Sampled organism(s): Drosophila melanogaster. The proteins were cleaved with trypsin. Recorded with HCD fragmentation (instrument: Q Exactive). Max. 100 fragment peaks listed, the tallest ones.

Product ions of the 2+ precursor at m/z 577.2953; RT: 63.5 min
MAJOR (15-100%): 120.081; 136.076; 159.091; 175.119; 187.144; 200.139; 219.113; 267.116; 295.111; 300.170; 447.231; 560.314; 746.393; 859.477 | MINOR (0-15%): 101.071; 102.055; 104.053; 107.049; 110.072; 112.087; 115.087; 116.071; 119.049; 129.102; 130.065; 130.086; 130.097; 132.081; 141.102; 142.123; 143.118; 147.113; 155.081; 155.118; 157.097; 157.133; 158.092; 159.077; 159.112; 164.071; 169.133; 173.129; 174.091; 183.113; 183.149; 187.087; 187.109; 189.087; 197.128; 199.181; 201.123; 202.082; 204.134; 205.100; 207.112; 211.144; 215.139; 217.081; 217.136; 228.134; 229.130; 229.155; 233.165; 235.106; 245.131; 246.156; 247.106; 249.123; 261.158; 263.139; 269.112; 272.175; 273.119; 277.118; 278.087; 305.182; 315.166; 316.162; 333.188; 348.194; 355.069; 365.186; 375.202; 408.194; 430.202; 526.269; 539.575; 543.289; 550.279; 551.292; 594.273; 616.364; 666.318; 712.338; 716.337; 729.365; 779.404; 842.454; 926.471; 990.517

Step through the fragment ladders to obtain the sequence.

Precursor at m/z 577.2953 and 2+, hence neutral mass 1152.576 Da.

y series | from C-terminus | start H2O + H+ (19.018):
y1 175.119: +156.101 = R
y2 246.156: +71.037 = A
y3 333.188: +87.032 = S
y4 447.231: +114.043 = N
y5 560.314: +113.083 = L/I
y6 746.393: +186.079 = W
y7 859.477: +113.084 = L/I
y8 990.517: +131.040 = M
The last y ion falls 163.07 short of MH+, which corresponds to Y

b ladder as read from the N-terminus, with a proton (1.007) as the base:
b2 295.111: +294.104 = possibly F + M(+15.99), or M + Y (order not shown)
b3 408.194: +113.083 = L/I
b4 594.273: +186.079 = W

The peptide comes out as YMLWLNSAR, calculated mass 1152.575 Da. Caveat: nothing in these steps tells L from I.

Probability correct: 0.99
Ion assignments:
104.053  immonium M
112.087  immonium R-NH3
136.076  immonium Y
158.092  y1-NH3
159.077  internal SA
159.091  immonium W
175.119  y1
200.139  internal LN-CO
202.082  internal NS
217.136  internal ML-CO
228.134  internal LN
229.130  y2-NH3
245.131  internal ML
246.156  y2
267.116  a2
272.175  internal LW-CO
273.119  internal NSA
295.111  b2
300.170  internal LW
315.166  internal LNS
316.162  y3-NH3
333.188  y3
365.186  y6-NH3++
408.194  b3
430.202  y4-NH3
447.231  y4
543.289  y5-NH3
560.314  y5
594.273  b4
729.365  y6-NH3
746.393  y6
842.454  y7-NH3
859.477  y7
990.517  y8